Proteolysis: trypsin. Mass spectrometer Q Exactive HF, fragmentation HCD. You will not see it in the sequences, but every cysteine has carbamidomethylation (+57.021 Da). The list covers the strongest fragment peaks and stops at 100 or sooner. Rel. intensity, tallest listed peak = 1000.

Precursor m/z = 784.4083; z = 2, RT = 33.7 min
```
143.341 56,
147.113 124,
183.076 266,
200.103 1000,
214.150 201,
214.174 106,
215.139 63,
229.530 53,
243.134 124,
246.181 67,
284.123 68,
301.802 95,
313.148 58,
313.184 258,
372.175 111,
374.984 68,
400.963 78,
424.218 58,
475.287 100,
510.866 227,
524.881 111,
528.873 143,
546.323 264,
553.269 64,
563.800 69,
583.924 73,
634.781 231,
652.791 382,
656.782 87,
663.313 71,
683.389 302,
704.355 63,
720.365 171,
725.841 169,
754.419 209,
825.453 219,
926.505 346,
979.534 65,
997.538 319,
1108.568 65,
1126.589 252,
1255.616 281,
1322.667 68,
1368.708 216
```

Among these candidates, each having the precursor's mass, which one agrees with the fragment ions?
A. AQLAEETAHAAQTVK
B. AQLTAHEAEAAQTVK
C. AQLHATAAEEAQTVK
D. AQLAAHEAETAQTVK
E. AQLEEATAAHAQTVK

It is E, AQLEEATAAHAQTVK. Number of matched b and y ions: 11 for A, 8 for B, 8 for C, 8 for D and 15 for E.

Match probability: 0.99
Fragment annotation: y1 = 147.113, b2-NH3 = 183.076, b2 = 200.103, LE-CO internal = 215.139, LE internal = 243.134, y2 = 246.181, b3 = 313.184, LEE internal = 372.175, b4-H2O = 424.218, y4 = 475.287, y5 = 546.323, b5-H2O = 553.269, y11++ = 563.800, y6 = 683.389, y7 = 754.419, y8 = 825.453, y9 = 926.505, y10-H2O = 979.534, y10 = 997.538, y11-H2O = 1108.568, y11 = 1126.589, y12 = 1255.616, y13 = 1368.708